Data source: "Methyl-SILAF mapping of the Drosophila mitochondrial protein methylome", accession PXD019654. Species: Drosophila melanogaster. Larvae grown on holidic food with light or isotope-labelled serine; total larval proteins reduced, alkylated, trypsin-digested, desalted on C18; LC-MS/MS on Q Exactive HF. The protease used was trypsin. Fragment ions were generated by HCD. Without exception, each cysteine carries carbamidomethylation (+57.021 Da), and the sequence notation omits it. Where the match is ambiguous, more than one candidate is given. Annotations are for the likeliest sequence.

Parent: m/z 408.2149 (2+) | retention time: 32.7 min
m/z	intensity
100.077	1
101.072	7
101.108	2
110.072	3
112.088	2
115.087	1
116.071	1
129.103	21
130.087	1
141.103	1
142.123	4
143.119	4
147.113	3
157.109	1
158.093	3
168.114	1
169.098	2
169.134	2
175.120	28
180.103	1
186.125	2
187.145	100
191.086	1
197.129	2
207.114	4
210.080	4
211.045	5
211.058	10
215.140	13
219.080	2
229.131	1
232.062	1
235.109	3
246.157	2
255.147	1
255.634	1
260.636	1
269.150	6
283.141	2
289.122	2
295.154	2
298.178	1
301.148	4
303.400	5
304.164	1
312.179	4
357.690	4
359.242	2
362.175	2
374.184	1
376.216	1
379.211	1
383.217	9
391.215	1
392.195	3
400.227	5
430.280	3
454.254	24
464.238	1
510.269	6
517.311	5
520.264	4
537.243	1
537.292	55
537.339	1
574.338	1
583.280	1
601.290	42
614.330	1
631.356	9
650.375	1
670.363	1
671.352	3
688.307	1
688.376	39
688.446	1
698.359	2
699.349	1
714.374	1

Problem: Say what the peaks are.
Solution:
110.07: Imm-H
112.09: Imm-R-NH3
157.11: y1-H2O
158.09: y1-NH3
175.12: y1
187.15: a2
191.09: int. M(ox)A-CO
197.13: b2-H2O
215.14: b2
219.08: int. M(ox)A
269.15: y5-CH4SO 2+
295.15: y2-NH3
298.18: b3-CH4SO
301.15: y5 2+
312.18: y2
357.69: y6 2+
362.18: b3
376.22: p-CH4SO 2+
383.22: y3
454.25: y4
537.29: y5-CH4SO
601.29: y5
650.38: y6-CH4SO
714.37: y6

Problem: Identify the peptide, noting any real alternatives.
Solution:
1) TIM(ox)AAHR: 99%

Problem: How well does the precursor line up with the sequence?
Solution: We calculate m/z 408.2133, so the error is +4.0 ppm.

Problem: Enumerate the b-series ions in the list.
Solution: b2 and b3.

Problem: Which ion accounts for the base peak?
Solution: That's a2 at m/z 187.145, in other words the first 2 residues (TI), charge 1+, minus CO.